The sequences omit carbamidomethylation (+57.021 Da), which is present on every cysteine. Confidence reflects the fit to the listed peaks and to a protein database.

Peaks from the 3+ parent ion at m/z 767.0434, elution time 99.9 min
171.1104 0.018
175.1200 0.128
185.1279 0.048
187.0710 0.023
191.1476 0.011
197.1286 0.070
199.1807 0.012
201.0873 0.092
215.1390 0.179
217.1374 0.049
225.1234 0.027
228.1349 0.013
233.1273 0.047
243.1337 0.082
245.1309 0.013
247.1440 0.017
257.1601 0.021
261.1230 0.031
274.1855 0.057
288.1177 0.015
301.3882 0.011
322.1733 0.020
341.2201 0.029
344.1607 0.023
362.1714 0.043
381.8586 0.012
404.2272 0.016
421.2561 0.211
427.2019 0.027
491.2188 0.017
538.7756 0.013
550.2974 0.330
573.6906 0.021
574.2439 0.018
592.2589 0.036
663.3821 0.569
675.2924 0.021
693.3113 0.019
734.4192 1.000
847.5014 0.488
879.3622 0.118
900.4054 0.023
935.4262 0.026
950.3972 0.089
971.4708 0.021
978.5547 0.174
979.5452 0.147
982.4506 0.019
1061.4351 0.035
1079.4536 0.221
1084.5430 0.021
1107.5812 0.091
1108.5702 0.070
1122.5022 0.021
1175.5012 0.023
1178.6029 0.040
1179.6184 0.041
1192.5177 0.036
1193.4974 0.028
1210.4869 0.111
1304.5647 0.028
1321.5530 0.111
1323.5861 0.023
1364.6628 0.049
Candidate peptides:
1) ELPYTTETGEAEMIALEFVR | 99%
Modified residues: none
Error: -0.3 ppm
Share of listed intensity explained: 74%
From protein: COP9 signalosome complex subunit 6 (SMACR_07365, A0A8S8ZQD8)
Residues: 195-214
Organism: Sordaria macrospora
Measured neutral mass: 2298.108 Da
Marked peaks:
y6: 734.4192
y5: 663.3821
y7: 847.5014
y4: 550.2974
y3: 421.2561
a2: 215.1390
y8: 978.5547
y1: 175.1200
int EA: 201.0873
y9: 1107.5812
b2: 243.1337
y2: 274.1855
y12: 1364.6628
int MI-28: 217.1374
int IA: 185.1279
int PY-28: 233.1273
int PYT: 362.1714
y10: 1178.6029
b11: 1192.5177
int PYTTE: 592.2589
int PY: 261.1230
b2-18: 225.1234
b8: 935.4262
int GE: 187.0710
int PYT-18: 344.1607
y17-18^2: 971.4708
y2-17: 257.1601
b3-18: 322.1733
int PYTTET: 693.3113
int FV: 247.1440
y3-17: 404.2272
int ETG: 288.1177
int MI: 245.1309

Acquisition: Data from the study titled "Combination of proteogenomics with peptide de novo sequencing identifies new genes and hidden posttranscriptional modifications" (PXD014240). The sample was obtained from Sordaria macrospora. Protein cleavage by trypsin.